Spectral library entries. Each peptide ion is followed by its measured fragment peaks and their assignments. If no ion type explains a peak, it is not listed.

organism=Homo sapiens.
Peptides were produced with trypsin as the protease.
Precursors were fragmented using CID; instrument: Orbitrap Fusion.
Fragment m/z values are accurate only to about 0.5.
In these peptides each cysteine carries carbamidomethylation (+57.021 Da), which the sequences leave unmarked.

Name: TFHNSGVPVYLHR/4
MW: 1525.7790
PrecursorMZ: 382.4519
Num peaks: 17
262.22 258 y6+++
312.23 44 y2
358.18 291 a3
363.18 133 b7-H2O++
372.23 201 b7++
392.77 999 y6++
420.82 48 b8++
425.36 55 y3
442.29 24 y7++
476.06 143 y12+++
551.80 24 b10++
588.40 137 y4
589.45 50 y4 M+1
626.34 29 b6-H2O
644.36 96 b6
645.29 37 b6 M+1
743.40 46 b7
Match probability: 99%